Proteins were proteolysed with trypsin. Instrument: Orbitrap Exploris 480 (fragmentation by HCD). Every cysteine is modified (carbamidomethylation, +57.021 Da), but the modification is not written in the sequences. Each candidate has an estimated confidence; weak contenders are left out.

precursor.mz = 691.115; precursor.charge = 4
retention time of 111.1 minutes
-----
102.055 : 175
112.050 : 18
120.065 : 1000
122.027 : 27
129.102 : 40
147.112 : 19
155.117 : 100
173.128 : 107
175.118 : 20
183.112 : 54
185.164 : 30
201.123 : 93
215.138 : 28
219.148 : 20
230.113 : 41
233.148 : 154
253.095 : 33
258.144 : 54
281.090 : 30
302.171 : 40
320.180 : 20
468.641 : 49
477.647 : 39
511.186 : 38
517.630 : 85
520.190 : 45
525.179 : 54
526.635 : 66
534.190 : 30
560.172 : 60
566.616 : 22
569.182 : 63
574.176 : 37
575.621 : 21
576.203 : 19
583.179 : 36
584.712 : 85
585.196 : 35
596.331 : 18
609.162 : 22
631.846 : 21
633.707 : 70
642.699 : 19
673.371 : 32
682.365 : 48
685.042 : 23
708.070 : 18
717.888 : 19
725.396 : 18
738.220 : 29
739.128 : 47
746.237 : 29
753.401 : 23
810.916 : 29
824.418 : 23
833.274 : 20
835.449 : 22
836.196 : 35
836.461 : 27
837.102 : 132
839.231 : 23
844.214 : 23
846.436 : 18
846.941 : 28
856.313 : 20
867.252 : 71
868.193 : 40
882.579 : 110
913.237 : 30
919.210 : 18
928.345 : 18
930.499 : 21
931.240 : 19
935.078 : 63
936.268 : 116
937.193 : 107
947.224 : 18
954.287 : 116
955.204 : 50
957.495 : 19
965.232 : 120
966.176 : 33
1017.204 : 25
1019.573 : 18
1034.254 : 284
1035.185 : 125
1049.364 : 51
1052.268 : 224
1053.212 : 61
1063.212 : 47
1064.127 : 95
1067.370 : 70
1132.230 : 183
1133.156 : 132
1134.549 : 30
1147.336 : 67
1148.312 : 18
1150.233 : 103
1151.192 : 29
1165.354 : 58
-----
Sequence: IGEGVIATSELADAATATAAIAADKFQR (confidence 0.90)
Formula: C119H197N33O42 | Calculated monoisotopic mass: 2760.4294 Da | Share of listed intensity explained: 8% | Cleavages seen: 11 of 27 | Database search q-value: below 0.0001 | Observed mass: 2760.431 Da
Fragment assignments:
mz,ion
102.055,immonium E
175.118,y1
596.331,y11 2+
631.846,y12 2+
673.371,y13-H2O 2+
682.365,y13 2+
717.888,y14 2+
753.401,y15 2+
810.916,y16 2+
835.449,y7
846.436,y17 2+
846.941,y17 2+ 13C
930.499,y8-H2O
957.495,b10
1019.573,y9